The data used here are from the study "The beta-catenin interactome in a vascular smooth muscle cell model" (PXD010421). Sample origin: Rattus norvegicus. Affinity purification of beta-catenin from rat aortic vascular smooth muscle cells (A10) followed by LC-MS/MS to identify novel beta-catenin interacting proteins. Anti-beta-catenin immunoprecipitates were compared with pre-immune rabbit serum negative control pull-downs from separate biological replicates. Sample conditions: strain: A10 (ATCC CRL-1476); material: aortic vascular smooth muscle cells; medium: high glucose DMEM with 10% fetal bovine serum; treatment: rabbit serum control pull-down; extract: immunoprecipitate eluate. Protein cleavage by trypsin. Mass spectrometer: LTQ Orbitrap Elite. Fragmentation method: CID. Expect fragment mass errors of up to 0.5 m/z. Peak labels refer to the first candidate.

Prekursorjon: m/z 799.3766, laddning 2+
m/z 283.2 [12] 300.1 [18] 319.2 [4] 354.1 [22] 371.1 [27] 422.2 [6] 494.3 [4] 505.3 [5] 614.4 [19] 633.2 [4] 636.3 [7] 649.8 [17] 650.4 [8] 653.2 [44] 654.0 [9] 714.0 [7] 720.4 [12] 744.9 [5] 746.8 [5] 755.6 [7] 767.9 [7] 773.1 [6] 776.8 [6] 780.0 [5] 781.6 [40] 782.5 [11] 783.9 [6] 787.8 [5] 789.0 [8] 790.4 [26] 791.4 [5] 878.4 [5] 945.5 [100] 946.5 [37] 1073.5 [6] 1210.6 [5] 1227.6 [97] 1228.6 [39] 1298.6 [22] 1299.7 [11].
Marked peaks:
283.2 b2-17
300.1 b2
319.2 y3
354.1 b3-17
371.1 b3
505.3 y4
614.4 y12^2
633.2 y5
636.3 b6-17
649.8 y13^2
653.2 b6
654.0 b6 13C
714.0 y14^2
720.4 y6
790.4 prec-18^2
878.4 b9
945.5 y9
946.5 y9 13C
1073.5 y10
1210.6 y12-17
1227.6 y12
1228.6 y12 13C
1298.6 y13
1299.7 y13 13C
Sequences that fit:
1) (cam)-NQAPGQPGASQWGSR - fair
Observed mass: 1596.739 Da